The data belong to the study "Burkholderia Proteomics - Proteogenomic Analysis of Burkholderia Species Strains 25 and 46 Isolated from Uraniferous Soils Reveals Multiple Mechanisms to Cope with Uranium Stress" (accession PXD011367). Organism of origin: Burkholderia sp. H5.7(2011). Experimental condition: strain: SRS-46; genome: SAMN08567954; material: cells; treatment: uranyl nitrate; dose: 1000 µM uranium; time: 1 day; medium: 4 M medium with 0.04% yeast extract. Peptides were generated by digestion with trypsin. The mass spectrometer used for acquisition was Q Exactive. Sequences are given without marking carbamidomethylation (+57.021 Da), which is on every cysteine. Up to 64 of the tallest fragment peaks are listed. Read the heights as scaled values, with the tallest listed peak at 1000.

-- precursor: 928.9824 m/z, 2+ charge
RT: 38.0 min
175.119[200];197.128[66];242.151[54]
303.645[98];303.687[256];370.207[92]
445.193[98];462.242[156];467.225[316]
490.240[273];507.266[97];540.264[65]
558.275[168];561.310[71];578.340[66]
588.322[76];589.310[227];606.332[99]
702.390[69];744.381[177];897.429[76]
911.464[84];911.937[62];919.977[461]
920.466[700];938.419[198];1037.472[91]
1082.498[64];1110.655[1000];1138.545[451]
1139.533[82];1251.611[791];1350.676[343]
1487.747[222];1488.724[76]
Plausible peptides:
  QLQHVLTVENIDYER, probability 99%
PTMs: none | Calculated mass: 1855.9428 Da | Bond coverage: 9 of 14 | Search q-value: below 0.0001 | Order taken from the database: Q1-L2, E9-D12, Y13-E14
Explained peaks: y1 = 175.119, b2 = 242.151, b3 = 370.207, y3 = 467.225, b4-NH3 = 490.240, b4 = 507.266, a5 = 578.340, b5-H2O = 588.322, b5-NH3 = 589.310, b5 = 606.332, b6-NH3 = 702.390, y12^2 = 744.381, prec-H2O^2 = 919.977, prec-NH3^2 = 920.466, y7 = 938.419, y8 = 1037.472, y9 = 1138.545, y10 = 1251.611, y11 = 1350.676, y12 = 1487.747